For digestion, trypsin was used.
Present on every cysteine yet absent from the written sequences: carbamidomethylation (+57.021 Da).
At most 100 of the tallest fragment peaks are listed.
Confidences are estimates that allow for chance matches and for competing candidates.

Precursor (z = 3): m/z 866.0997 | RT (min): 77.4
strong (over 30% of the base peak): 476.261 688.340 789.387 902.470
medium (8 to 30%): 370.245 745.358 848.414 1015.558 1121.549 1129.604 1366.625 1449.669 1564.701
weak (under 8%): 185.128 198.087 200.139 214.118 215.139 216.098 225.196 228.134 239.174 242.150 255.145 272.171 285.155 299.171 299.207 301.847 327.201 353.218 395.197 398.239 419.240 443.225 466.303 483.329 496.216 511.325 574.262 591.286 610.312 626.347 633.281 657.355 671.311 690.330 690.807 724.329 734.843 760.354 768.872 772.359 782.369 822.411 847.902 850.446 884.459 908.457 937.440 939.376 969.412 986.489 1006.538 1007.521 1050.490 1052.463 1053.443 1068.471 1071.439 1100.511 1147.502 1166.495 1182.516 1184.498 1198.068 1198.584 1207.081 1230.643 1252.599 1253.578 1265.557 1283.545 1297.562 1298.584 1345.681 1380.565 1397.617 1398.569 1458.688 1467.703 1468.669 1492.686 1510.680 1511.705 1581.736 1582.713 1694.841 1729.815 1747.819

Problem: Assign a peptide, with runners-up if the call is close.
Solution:
#1 ALGGVLDSHGVDMNTNLLTPDGFPR 0.99

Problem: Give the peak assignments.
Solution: 688.340: y6 | 902.470: y8 | 789.387: y7 | 476.261: y4 | 1015.558: y9 | 1129.604: y10 | 1121.549: b12 | 1366.625: b14 | 1564.701: b16-17 | 1449.669: b15-18 | 370.245: a5 | 398.239: b5 | 1252.599: b13 | 185.128: b2 | 272.171: y2 | 1006.538: b11 | 591.286: y5 | 216.098: NT internal | 1581.736: b16 | 255.145: y2-17 | 299.171: b4 | 847.902: b17^2 | 1230.643: y11 | 671.311: y6-17 | 228.134: NL internal | 850.446: b9 | 214.118: GGV internal | 1467.703: b15 | 1198.068: y23-17^2 | 395.197: y7^2 | 884.459: y8-18 | 200.139: NL-28 internal | 242.150: b3 | 511.325: b6 | 1729.815: y16-17 | 1694.841: b17 | 483.329: a6 | 574.262: y5-17 | 626.347: b7 | 1458.688: y13-17 | 198.087: NT-18 internal | 782.369: b16-18^2 | 419.240: y3 | 772.359: y7-17 | 327.201: LGGV internal | 215.139: LT internal | 443.225: y8-17^2

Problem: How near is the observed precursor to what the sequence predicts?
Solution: Since the calculated m/z is 866.0990, the error works out to +0.8 ppm.